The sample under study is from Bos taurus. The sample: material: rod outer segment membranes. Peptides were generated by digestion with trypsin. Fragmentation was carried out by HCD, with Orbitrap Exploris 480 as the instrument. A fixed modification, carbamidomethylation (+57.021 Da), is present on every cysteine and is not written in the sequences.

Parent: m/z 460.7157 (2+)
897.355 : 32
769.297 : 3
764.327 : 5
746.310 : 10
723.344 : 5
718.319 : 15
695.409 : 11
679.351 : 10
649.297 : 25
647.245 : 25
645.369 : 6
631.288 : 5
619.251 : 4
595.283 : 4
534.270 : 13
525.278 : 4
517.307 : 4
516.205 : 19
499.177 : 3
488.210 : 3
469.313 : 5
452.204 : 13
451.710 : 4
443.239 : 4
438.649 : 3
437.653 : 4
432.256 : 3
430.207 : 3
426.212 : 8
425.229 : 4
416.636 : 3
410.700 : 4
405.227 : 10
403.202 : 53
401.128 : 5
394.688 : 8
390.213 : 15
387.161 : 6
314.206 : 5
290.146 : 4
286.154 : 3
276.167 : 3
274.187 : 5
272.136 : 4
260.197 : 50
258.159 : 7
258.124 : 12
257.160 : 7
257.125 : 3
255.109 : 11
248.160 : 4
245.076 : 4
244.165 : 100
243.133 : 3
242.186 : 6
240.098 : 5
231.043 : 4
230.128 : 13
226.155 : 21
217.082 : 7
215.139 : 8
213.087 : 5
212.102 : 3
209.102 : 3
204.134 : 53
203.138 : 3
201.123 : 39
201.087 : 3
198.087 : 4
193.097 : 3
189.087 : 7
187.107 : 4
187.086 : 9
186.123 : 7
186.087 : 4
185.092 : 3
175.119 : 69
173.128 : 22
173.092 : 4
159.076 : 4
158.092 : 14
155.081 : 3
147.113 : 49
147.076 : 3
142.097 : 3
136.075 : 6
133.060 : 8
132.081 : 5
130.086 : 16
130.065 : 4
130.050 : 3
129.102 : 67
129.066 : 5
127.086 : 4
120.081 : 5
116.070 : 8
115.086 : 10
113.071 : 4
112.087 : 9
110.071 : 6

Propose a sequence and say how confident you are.
1. DRDEMVR 0.99

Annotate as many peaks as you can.
112.087 -> R-NH3 immonium; 158.092 -> y1-NH3; 175.119 -> y1; 255.109 -> b2-NH3; 257.160 -> y2-NH3; 272.136 -> b2; 274.187 -> y2; 387.161 -> b3; 394.688 -> y6-NH3 2+; 403.202 -> y6 2+; 405.227 -> y3; 451.710 -> p-H2O 2+; 452.204 -> p-NH3 2+; 488.210 -> a4; 499.177 -> b4-NH3; 516.205 -> b4; 534.270 -> y4; 619.251 -> a5; 631.288 -> y5-H2O; 647.245 -> b5; 649.297 -> y5; 718.319 -> a6; 746.310 -> b6

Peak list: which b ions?
b2, b3, b4, b5 and b6.

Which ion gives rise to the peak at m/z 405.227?
m/z 405.227 is identified as y3, representing the last 3 residues (MVR), charge 1+.

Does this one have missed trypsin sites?
The peptide has 1, after R2.

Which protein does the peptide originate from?
Plasma membrane calcium-transporting ATPase 4 (ATP2B4, D3K0R6), residues 618 to 624.